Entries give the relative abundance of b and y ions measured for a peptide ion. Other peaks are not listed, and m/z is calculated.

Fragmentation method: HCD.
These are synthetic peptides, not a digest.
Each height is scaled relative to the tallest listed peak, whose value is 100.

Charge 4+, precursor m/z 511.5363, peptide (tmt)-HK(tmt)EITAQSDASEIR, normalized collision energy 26
175.119: 6.00 [y(1)]
252.642: 4.00 [y(4)^2]
285.181: 6.00 [b(3)^3]
288.161: 3.00 [y(5)^2]
288.203: 18.01 [y(2)]
322.876: 9.00 [b(4)^3]
345.674: 1.00 [y(6)^2]
356.559: 22.00 [b(5)^3]
362.747: 3.00 [b(2)^2]
380.238: 21.00 [b(6)^3]
389.190: 4.00 [y(7)^2]
417.246: 17.00 [y(3)]
422.924: 29.00 [b(7)^3]
427.268: 24.00 [b(3)^2]
451.935: 12.00 [b(8)^3]
453.220: 3.00 [y(8)^2]
483.810: 42.99 [b(4)^2]
490.277: 20.00 [b(9)^3]
504.278: 54.00 [y(4)]
513.956: 3.00 [b(10)^3]
534.334: 64.99 [b(5)^2]
569.853: 100.00 [b(6)^2]
575.315: 49.00 [y(5)]
633.882: 50.00 [b(7)^2]
677.398: 8.00 [b(8)^2]
690.342: 30.00 [y(6)]
734.912: 23.00 [b(9)^2]
770.430: 4.00 [b(10)^2]
777.374: 52.00 [y(7)]
905.432: 5.00 [y(8)]
976.469: 1.00 [y(9)]

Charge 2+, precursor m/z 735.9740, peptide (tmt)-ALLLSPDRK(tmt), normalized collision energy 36
301.207: 81.01 [b(1)]
372.732: 5.00 [y(4)^2]
376.276: 79.00 [y(1)]
414.291: 87.99 [b(2)]
416.248: 7.00 [y(5)^2]
472.790: 3.00 [y(6)^2]
527.375: 89.01 [b(3)]
529.332: 7.00 [y(7)^2]
532.377: 100.00 [y(2)]
548.340: 11.00 [b(8)^2]
585.874: 8.00 [y(8)^2]
640.460: 58.01 [b(4)]
744.457: 26.00 [y(4)]
831.489: 39.99 [y(5)]
939.571: 62.01 [b(7)]
944.573: 50.98 [y(6)]
1057.657: 46.00 [y(7)]
1095.672: 18.01 [b(8)]
1170.741: 45.00 [y(8)]

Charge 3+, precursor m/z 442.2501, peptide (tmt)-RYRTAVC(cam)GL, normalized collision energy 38
132.102: 100.00 [y(1)]
189.123: 57.52 [y(2)]
193.639: 2.50 [b(1)^2]
349.154: 15.00 [y(3)]
353.222: 12.50 [b(3)^2]
386.271: 5.00 [b(1)]
403.745: 18.75 [b(4)^2]
439.264: 86.23 [b(5)^2]
488.798: 83.74 [b(6)^2]
519.260: 5.00 [y(5)]
568.813: 42.50 [b(7)^2]
597.324: 47.51 [b(8)^2]
877.521: 3.75 [b(5)]

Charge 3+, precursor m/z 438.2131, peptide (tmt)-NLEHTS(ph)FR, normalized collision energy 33
175.119: 21.00 [y(1)]
322.187: 20.00 [y(2)]
344.213: 52.00 [b(1)]
362.203: 27.00 [b(4)^2]
364.150: 4.00 [y(5)^2]
412.727: 5.00 [b(5)^2]
457.297: 66.02 [b(2)]
586.340: 100.00 [b(3)]
723.399: 3.00 [b(4)]
727.292: 1.00 [y(5)]

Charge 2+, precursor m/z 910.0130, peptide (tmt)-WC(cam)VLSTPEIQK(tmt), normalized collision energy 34
376.276: 74.02 [y(1)]
416.250: 64.01 [b(1)]
422.260: 2.00 [y(5)^2]
504.334: 50.00 [y(2)]
576.280: 62.01 [b(2)]
617.418: 33.01 [y(3)]
675.349: 56.98 [b(3)]
746.461: 4.00 [y(4)]
788.433: 52.98 [b(4)]
843.514: 100.00 [y(5)]
875.465: 35.01 [b(5)]
944.561: 22.00 [y(6)]
976.512: 32.01 [b(6)]
1031.593: 36.01 [y(7)]
1144.677: 24.00 [y(8)]
1202.608: 9.00 [b(8)]
1243.746: 7.00 [y(9)]
1315.692: 5.00 [b(9)]
1403.777: 9.00 [y(10)]
1443.750: 3.00 [b(10)]

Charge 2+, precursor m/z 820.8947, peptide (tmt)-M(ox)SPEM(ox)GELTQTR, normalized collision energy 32
175.119: 63.77 [y(1)]
276.167: 15.52 [y(2)]
377.206: 87.94 [b(1)]
404.225: 25.85 [y(3)]
464.238: 81.05 [b(2)]
505.273: 20.69 [y(4)]
589.280: 10.35 [y(10)^2]
618.357: 75.88 [y(5)]
632.796: 6.90 [y(11)^2]
690.333: 37.94 [b(4)]
747.400: 12.07 [y(6)]
804.421: 51.71 [y(7)]
837.368: 10.35 [b(5)]
951.456: 24.13 [y(8)]
1023.432: 31.03 [b(7)]
1080.499: 5.17 [y(9)]
1136.516: 13.79 [b(8)]
1177.552: 100.00 [y(10)]
1237.564: 17.24 [b(9)]
1264.584: 60.35 [y(11)]
1466.670: 12.07 [b(11)]

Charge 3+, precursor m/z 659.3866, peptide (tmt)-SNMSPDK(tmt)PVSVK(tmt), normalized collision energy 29
317.202: 4.00 [b(1)]
376.276: 6.00 [y(1)]
431.245: 2.00 [b(2)]
475.344: 2.00 [y(2)]
558.381: 100.00 [y(6)^2]
562.286: 3.00 [b(3)]
562.376: 6.00 [y(3)]
609.831: 23.00 [b(7)^2]
649.318: 3.00 [b(4)]
658.358: 2.00 [b(8)^2]
661.445: 1.00 [y(4)]
664.421: 6.00 [y(8)^2]
751.408: 2.00 [b(10)^2]
758.497: 8.00 [y(5)]
773.457: 1.00 [y(10)^2]
800.942: 2.00 [b(11)^2]
830.479: 2.00 [y(11)^2]
861.397: 18.01 [b(6)]

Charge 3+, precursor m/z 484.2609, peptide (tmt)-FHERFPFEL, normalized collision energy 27
132.102: 26.00 [y(1)]
257.652: 2.00 [b(2)^2]
261.145: 2.00 [y(2)]
377.239: 2.00 [b(1)]
400.224: 5.00 [b(4)^2]
473.758: 15.00 [b(5)^2]
514.298: 1.00 [b(2)]
522.285: 5.00 [b(6)^2]
595.819: 75.00 [b(7)^2]
660.340: 100.00 [b(8)^2]

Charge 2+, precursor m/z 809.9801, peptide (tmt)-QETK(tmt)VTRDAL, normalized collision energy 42
358.229: 100.00 [b(1)]
474.267: 25.00 [y(4)]
487.271: 60.01 [b(2)]
522.826: 24.00 [b(5)^2]
566.848: 24.00 [y(8)^2]
575.315: 27.00 [y(5)]
588.319: 25.00 [b(3)]
651.401: 13.00 [b(7)^2]
674.383: 16.00 [y(6)]
708.914: 89.99 [b(8)^2]
744.433: 23.00 [b(9)^2]
945.577: 18.99 [b(4)]
1132.689: 32.01 [y(8)]
1261.731: 35.01 [y(9)]